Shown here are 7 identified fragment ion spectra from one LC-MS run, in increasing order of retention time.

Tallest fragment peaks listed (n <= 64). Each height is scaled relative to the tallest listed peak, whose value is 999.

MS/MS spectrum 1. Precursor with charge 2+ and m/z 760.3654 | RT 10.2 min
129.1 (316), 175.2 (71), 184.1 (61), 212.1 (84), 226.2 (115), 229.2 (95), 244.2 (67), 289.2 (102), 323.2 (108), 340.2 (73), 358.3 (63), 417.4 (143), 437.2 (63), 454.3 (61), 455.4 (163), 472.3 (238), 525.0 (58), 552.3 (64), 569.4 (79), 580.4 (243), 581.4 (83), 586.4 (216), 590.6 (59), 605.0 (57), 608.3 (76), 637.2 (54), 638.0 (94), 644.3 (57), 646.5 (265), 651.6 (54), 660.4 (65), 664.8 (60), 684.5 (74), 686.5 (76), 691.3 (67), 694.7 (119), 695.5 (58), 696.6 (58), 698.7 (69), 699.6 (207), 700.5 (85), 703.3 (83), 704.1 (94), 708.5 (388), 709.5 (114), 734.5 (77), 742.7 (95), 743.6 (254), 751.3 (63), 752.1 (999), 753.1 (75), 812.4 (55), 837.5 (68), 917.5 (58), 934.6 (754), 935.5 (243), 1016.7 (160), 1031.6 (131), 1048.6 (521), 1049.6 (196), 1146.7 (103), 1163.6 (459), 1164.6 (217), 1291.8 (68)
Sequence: NNKDNPEKYQGGR - almost certain
Monoisotopic mass: 1518.7175 Da; Order not shown by the fragments: none
Identified fragments:
| m/z | ion |
|---|---|
| 175.2 | y1+ |
| 289.2 | y3+ |
| 417.4 | y4+ |
| 580.4 | y5+ |
| 708.5 | y6+ |
| 837.5 | y7+ |
| 934.6 | y8+ |
| 1048.6 | y9+ |
| 525.0 | y9++ |
| 1163.6 | y10+ |
| 1291.8 | y11+ |
| 646.5 | y11++ |
| 229.2 | b2+ |
| 472.3 | b4+ |
| 586.4 | b5+ |
| 812.4 | b7+ |
| 917.5 | y8-NH3+ |
| 1031.6 | y9-NH3+ |
| 1146.7 | y10-NH3+ |
| 694.7 | y12-H2O++ |
| 212.1 | b2-NH3+ |
| 340.2 | b3-NH3+ |
| 454.3 | b4-H2O+ |
| 455.4 | b4-NH3+ |
| 569.4 | b5-NH3+ |
| 581.4 | y5+ 13C |
| 709.5 | y6+ 13C |
| 935.5 | y8+ 13C |
| 1049.6 | y9+ 13C |
| 1164.6 | y10+ 13C |

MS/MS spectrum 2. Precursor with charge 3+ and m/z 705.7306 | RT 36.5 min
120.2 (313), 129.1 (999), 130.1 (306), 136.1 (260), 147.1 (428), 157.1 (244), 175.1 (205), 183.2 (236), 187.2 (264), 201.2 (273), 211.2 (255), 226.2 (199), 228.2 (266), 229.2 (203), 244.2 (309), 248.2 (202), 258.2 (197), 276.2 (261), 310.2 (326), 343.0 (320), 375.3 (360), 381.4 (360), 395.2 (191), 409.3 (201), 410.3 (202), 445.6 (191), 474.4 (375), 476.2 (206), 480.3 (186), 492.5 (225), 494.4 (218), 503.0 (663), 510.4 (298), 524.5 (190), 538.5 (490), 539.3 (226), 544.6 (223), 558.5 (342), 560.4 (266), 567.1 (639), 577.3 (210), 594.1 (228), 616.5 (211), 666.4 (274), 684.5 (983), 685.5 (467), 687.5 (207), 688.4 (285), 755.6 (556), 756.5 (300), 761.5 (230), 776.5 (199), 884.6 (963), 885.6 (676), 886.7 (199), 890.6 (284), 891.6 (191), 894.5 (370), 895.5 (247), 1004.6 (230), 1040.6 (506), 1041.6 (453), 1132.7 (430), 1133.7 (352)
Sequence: KPLHTIAENAGVEAPLVVEK - almost certain
Monoisotopic mass: 2114.1736 Da; Order not shown by the fragments: K1-P2, L3-H4, I6-A7
Identified fragments:
| m/z | ion |
|---|---|
| 147.1 | y1+ |
| 276.2 | y2+ |
| 375.3 | y3+ |
| 474.4 | y4+ |
| 684.5 | y6+ |
| 343.0 | y6++ |
| 755.6 | y7+ |
| 884.6 | y8+ |
| 492.5 | y9++ |
| 1040.6 | y10+ |
| 226.2 | b2+ |
| 476.2 | b4+ |
| 577.3 | b5+ |
| 761.5 | b7+ |
| 381.4 | b7++ |
| 890.6 | b8+ |
| 1004.6 | b9+ |
| 503.0 | b9++ |
| 538.5 | b10++ |
| 1132.7 | b11+ |
| 567.1 | b11++ |
| 616.5 | b12++ |
| 510.4 | b15+++ |
| 129.1 | y1-H2O+ |
| 258.2 | y2-H2O+ |
| 666.4 | y6-H2O+ |
| 560.4 | b5-NH3+ |
| 685.5 | y6+ 13C |
| 756.5 | y7+ 13C |
| 885.6 | y8+ 13C |
| 891.6 | b8+ 13C |
| 1133.7 | b11+ 13C |

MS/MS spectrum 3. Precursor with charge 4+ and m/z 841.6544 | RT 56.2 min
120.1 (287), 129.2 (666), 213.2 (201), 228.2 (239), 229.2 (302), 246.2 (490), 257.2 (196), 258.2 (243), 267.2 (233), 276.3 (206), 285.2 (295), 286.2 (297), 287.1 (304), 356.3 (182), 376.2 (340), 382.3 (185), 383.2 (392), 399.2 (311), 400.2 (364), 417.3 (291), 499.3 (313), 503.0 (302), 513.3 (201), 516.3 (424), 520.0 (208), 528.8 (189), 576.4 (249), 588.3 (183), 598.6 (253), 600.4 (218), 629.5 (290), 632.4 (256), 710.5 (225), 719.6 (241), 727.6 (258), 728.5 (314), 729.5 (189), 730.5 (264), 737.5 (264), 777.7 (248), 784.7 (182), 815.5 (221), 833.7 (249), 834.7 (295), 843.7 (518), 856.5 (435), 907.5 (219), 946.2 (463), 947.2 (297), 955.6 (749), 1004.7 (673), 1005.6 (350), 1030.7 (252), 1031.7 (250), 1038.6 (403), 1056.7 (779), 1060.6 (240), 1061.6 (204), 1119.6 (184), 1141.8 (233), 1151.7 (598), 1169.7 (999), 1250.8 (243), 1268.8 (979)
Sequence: HFDISSKPSSATSQPDPYDIADPFKGLGEEK - almost certain
Monoisotopic mass: 3362.5943 Da; Order not shown by the fragments: H1-F2, S6-K7, P8-Q14, P15-D16, P17-A21, F24-K25, G26-E29, E30-K31
Identified fragments:
| m/z | ion |
|---|---|
| 276.3 | y2+ |
| 632.4 | y6+ |
| 907.5 | y8+ |
| 1004.7 | y9+ |
| 503.0 | y9++ |
| 1119.6 | y10+ |
| 946.2 | y17++ |
| 285.2 | b2+ |
| 400.2 | b3+ |
| 513.3 | b4+ |
| 600.4 | b5+ |
| 815.5 | b7+ |
| 737.5 | b14++ |
| 843.7 | b16++ |
| 129.2 | y1-H2O+ |
| 258.2 | y2-H2O+ |
| 267.2 | b2-H2O+ |
| 834.7 | b16-H2O++ |
| 257.2 | a2+ or b4++ |
| 120.1 | imm(F) |
| 1005.6 | y9+ 13C |

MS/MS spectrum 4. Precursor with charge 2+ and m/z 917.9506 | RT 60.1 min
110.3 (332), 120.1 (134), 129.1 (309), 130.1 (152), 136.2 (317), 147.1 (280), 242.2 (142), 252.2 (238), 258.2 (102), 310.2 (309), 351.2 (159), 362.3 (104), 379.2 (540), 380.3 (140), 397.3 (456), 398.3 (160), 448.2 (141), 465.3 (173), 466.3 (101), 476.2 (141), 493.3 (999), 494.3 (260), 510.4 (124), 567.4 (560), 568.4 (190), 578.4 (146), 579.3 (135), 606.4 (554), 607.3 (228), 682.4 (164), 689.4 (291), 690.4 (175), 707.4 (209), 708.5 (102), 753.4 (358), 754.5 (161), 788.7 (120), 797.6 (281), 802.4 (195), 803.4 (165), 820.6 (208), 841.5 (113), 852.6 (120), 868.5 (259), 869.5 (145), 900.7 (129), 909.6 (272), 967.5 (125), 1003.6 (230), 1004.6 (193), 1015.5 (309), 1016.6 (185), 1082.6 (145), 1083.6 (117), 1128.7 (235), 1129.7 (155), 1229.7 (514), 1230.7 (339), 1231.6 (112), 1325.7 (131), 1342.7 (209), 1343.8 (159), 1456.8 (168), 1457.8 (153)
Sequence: [Acetyl]-AQHNITLFDADGLSYK - almost certain
Monoisotopic mass: 1833.8897 Da; Order not shown by the fragments: A1-Q2
Identified fragments:
| m/z | ion |
|---|---|
| 147.1 | y1+ |
| 310.2 | y2+ |
| 397.3 | y3+ |
| 510.4 | y4+ |
| 567.4 | y5+ |
| 682.4 | y6+ |
| 753.4 | y7+ |
| 868.5 | y8+ |
| 1015.5 | y9+ |
| 1128.7 | y10+ |
| 1229.7 | y11+ |
| 1342.7 | y12+ |
| 1456.8 | y13+ |
| 797.6 | y14++ |
| 242.2 | b2+ |
| 379.2 | b3+ |
| 493.3 | b4+ |
| 606.4 | b5+ |
| 707.4 | b6+ |
| 820.6 | b7+ |
| 967.5 | b8+ |
| 1082.6 | b9+ |
| 1325.7 | b12+ |
| 129.1 | y1-H2O+ |
| 852.6 | y15-H2O++ |
| 362.3 | b3-NH3+ |
| 476.2 | b4-NH3+ |
| 689.4 | b6-H2O+ |
| 802.4 | b7-H2O+ |
| 351.2 | a3+ |
| 465.3 | a4+ |
| 578.4 | a5+ |
| 110.3 | imm(H) |
| 120.1 | imm(F) |
| 136.2 | imm(Y) |
| 398.3 | y3+ 13C |
| 494.3 | b4+ 13C |
| 568.4 | y5+ 13C |
| 607.3 | b5+ 13C |
| 708.5 | b6+ 13C |
| 754.5 | y7+ 13C |
| 869.5 | y8+ 13C |
| 1016.6 | y9+ 13C |
| 1083.6 | b9+ 13C |
| 1129.7 | y10+ 13C |
| 1230.7 | y11+ 13C |
| 1343.8 | y12+ 13C |
| 1457.8 | y13+ 13C |

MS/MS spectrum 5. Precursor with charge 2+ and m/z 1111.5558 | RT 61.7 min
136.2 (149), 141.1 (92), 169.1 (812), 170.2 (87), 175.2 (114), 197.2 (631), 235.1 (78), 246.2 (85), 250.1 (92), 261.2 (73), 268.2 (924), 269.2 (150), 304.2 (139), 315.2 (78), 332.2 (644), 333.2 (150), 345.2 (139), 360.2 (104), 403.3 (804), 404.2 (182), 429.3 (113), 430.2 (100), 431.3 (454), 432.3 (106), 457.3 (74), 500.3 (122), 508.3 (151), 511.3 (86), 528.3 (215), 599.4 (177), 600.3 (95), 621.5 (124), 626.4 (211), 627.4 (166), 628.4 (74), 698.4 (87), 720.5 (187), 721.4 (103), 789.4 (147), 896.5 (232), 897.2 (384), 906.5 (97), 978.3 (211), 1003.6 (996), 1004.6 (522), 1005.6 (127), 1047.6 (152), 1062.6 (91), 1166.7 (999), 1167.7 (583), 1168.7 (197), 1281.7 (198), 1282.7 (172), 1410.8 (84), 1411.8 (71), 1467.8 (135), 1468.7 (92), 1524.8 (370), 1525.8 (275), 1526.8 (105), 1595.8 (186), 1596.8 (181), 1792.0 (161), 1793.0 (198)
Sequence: VPAYPVAGGEDYPGEVLYVAR - almost certain
Monoisotopic mass: 2221.1055 Da; Order not shown by the fragments: V1-P2, G14-E15
Identified fragments:
| m/z | ion |
|---|---|
| 175.2 | y1+ |
| 246.2 | y2+ |
| 345.2 | y3+ |
| 508.3 | y4+ |
| 621.5 | y5+ |
| 720.5 | y6+ |
| 906.5 | y8+ |
| 1003.6 | y9+ |
| 1166.7 | y10+ |
| 1281.7 | y11+ |
| 1410.8 | y12+ |
| 1467.8 | y13+ |
| 1524.8 | y14+ |
| 1595.8 | y15+ |
| 1792.0 | y17+ |
| 896.5 | y17++ |
| 978.3 | y18++ |
| 197.2 | b2+ |
| 268.2 | b3+ |
| 431.3 | b4+ |
| 528.3 | b5+ |
| 627.4 | b6+ |
| 698.4 | b7+ |
| 789.4 | y15-H2O++ |
| 250.1 | b3-H2O+ |
| 511.3 | b5-NH3+ |
| 169.1 | a2+ |
| 403.3 | a4+ |
| 500.3 | a5+ |
| 599.4 | a6+ |
| 136.2 | imm(Y) |
| 432.3 | b4+ 13C |
| 628.4 | b6+ 13C |
| 721.4 | y6+ 13C |
| 1004.6 | y9+ 13C |
| 1167.7 | y10+ 13C |
| 1282.7 | y11+ 13C |
| 1411.8 | y12+ 13C |
| 1468.7 | y13+ 13C |
| 1525.8 | y14+ 13C |
| 1596.8 | y15+ 13C |
| 1793.0 | y17+ 13C |

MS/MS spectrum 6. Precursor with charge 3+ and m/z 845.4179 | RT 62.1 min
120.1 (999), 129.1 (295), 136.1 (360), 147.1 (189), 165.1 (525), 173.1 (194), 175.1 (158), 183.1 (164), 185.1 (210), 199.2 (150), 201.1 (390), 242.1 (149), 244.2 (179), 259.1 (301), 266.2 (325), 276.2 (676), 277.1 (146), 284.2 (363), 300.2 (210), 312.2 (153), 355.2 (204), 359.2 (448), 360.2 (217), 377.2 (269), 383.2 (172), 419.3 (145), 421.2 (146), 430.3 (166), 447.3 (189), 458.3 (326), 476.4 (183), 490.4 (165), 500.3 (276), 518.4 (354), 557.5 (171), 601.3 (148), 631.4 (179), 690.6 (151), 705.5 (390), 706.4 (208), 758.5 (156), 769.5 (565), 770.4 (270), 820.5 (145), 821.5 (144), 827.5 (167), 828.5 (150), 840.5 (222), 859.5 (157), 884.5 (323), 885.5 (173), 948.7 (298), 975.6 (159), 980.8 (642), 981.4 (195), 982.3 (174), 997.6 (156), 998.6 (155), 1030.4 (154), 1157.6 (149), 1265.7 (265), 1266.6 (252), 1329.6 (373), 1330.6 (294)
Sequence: FQTVVPSVYAIGDC[Carbamidomethyl]IDGPM[Oxidation]LAHK - almost certain
Monoisotopic mass: 2533.2345 Da; Order not shown by the fragments: F1-Q2, P6-I11, G12-D13, D16-L20
Identified fragments:
| m/z | ion |
|---|---|
| 147.1 | y1+ |
| 284.2 | y2+ |
| 355.2 | y3+ |
| 884.5 | y8+ |
| 997.6 | y9+ |
| 1157.6 | y10+ |
| 1329.6 | y12+ |
| 980.8 | y18++ |
| 1030.4 | y19++ |
| 276.2 | b2+ |
| 377.2 | b3+ |
| 476.4 | b4+ |
| 129.1 | y1-H2O+ |
| 266.2 | y2-H2O+ |
| 359.2 | b3-H2O+ |
| 458.3 | b4-H2O+ |
| 840.5 | b8-H2O+ |
| 769.5 | y7+ or b14++ |
| 120.1 | imm(F) |
| 136.1 | imm(Y) |
| 885.5 | y8+ 13C |
| 1330.6 | y12+ 13C |

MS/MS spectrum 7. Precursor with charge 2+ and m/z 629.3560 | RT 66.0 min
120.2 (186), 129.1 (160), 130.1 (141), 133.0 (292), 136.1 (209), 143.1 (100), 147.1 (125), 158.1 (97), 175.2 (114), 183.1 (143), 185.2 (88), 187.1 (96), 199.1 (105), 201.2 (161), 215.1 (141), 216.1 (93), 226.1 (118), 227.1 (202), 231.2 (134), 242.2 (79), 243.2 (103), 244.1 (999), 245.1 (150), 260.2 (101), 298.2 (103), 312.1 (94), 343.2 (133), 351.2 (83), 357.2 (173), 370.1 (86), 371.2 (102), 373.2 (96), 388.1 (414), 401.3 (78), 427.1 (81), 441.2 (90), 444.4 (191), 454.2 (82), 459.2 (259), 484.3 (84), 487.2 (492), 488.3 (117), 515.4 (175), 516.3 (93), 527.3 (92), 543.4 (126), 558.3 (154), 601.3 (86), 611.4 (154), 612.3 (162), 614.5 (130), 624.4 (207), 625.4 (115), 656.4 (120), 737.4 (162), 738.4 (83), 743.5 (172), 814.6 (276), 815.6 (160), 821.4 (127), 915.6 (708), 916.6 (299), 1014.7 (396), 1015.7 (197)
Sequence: DQVTAEVAALLK - almost certain
Monoisotopic mass: 1256.6976 Da; Order not shown by the fragments: D1-Q2, V7-A8
Identified fragments:
| m/z | ion |
|---|---|
| 147.1 | y1+ |
| 260.2 | y2+ |
| 373.2 | y3+ |
| 444.4 | y4+ |
| 614.5 | y6+ |
| 743.5 | y7+ |
| 814.6 | y8+ |
| 915.6 | y9+ |
| 1014.7 | y10+ |
| 244.1 | b2+ |
| 343.2 | b3+ |
| 129.1 | y1-H2O+ |
| 242.2 | y2-H2O+ |
| 226.1 | b2-H2O+ |
| 227.1 | b2-NH3+ |
| 515.4 | y5+ or b5+ |
| 815.6 | y8+ 13C |
| 916.6 | y9+ 13C |
| 1015.7 | y10+ 13C |

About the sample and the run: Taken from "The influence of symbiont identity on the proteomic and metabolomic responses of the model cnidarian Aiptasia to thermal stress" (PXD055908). The sample was prepared from Exaiptasia diaphana. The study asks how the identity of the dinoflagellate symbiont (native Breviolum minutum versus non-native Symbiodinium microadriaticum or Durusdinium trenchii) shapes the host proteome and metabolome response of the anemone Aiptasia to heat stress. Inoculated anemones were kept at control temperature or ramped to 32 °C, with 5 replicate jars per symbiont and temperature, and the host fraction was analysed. Conditions of this sample: material: host tissue fraction (symbionts removed). The proteins were cleaved with trypsin. Measured on Orbitrap Fusion Lumos (HCD). Fragment masses are of low resolution, good to about 0.5 m/z.